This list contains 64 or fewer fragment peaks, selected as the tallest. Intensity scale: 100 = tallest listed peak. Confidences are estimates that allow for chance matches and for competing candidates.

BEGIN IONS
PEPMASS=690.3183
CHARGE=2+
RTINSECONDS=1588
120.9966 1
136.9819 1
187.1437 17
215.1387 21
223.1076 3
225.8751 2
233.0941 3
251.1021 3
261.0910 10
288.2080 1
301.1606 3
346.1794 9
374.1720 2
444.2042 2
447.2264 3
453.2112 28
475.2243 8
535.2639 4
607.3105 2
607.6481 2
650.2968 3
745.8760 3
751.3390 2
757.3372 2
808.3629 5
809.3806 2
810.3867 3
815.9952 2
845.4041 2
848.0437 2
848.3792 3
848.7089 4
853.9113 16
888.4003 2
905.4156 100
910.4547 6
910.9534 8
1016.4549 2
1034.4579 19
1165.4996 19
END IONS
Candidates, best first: {"TLMEPGTDQMTR": "99%"}
Molecular formula: C55H94N16O21S2 | Theoretical neutral mass: 1378.6221 Da | Share of listed intensity explained: 78% | Species: Ferrimicrobium acidiphilum
Explained peaks:
* 905.4156 = y8
* 453.2112 = y8++
* 215.1387 = b2
* 1165.4996 = y10
* 1034.4579 = y9
* 187.1437 = a2
* 261.0910 = internal-ME
* 346.1794 = b3
* 475.2243 = b4
* 808.3629 = y7
* 535.2639 = y4
* 650.2968 = y5
* 447.2264 = a4
* 233.0941 = internal-MT
* 444.2042 = y8-H2O++
* 374.1720 = internal-LME
* 1016.4549 = y9-H2O
* 751.3390 = y6

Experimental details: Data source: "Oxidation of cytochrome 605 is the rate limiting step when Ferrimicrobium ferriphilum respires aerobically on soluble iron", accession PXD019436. Sample species: Ferrimicrobium acidiphilum DSM 19497. The peptides come from proteins digested with trypsin. Recorded with HCD fragmentation (instrument: Orbitrap Fusion).